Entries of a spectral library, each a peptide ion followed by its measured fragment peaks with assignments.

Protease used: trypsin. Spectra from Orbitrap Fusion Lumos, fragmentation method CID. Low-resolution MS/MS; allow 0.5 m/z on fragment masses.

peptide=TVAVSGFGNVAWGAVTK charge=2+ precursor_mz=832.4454
374.19 8
418.13 8 y4
431.22 18
475.02 36 y5
498.01 6
518.08 8
529.98 8
562.89 7
617.18 29
632.14 7
634.00 7 a7
644.18 14 b7-H2O or y6-NH3
661.15 40 y6
662.38 8
696.73 19 y14^2
699.36 8
702.12 16
708.94 7
709.68 7
713.31 7
723.27 7 y15-H2O^2
727.31 10
730.26 15
732.12 100 y7
733.14 7 y7+i
761.08 8
782.37 11
783.07 7
788.01 9
801.70 10
814.14 30
815.09 18
823.19 12 p-H2O^2
914.17 6 b10-H2O
916.24 19
932.21 25 b10
934.28 8
945.26 12 y9
985.26 9 b11-H2O or y10-NH3
1002.27 39 y10
1003.33 24
1029.13 8
1045.55 16
1046.35 9
1047.49 9
1146.36 17
1147.13 7
1149.45 14 y11
1153.34 8
1171.34 12 b12-H2O
1172.28 7
1174.36 7
1176.30 11
1189.41 15 b12
1206.56 36 y12
1215.46 6
1233.31 8
1272.57 9
1286.64 6
1293.69 48 y13
1304.76 21
1317.72 11
1416.58 12 b15
1517.59 11 b16
Confidence in the match: very strong, 99%